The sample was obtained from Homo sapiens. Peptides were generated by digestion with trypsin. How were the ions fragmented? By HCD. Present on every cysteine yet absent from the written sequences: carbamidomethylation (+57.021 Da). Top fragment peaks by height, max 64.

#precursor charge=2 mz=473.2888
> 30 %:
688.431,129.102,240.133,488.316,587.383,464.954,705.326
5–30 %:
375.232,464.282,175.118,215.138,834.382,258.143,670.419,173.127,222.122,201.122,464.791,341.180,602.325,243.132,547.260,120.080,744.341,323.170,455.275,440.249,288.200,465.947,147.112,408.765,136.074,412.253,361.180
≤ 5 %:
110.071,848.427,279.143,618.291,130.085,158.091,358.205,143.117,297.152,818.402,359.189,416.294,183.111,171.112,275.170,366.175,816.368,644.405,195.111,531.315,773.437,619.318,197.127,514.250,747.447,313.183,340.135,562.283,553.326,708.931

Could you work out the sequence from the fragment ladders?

Precursor record: m/z 473.2888 | charge 2+ | neutral mass 944.563 Da.

y series, reading in from the C-terminus, initial value water plus a proton (19.018):
y1 175.118: +156.100 = R
y2 288.200: +113.082 = L/I
y3 375.232: +87.032 = S
y4 488.316: +113.084 = L/I
y5 587.383: +99.067 = V
y6 688.431: +101.048 = T
What remains between the final y ion and the whole peptide (MH+)? 257.14 = a gap consistent with E + K, or R + T

Stepping through the b ions from the N-terminus, beginning from a proton (1.007):
b2 258.143: +257.136 = a gap consistent with A + W, or E + K, or R + T
b3 359.189: +101.046 = T

Together the steps give [257.136 Da]TVLSLR, with each open stretch written as its mass. Read L as L or I.

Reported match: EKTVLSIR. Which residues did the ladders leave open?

EK weighs 257.138, for the gap of 257.136.
Calculated mass 944.565 Da; observed 944.563 Da.

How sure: 99%
Interpreted peaks: y1-NH3 (158.091); internal TV-CO (173.127); y1 (175.118); internal TV-H2O (183.111); internal TV (201.122); b2-H2O (240.133); b2 (258.143); y2 (288.200); b3-H2O (341.180); y3-NH3 (358.205); b3 (359.189); y3 (375.232); y7^2+ (408.765); b4-H2O (440.249); precursor-H2O^2+ (464.282); y4 (488.316); b5-H2O (553.326); y5 (587.383); y6-H2O (670.419); y6 (688.431)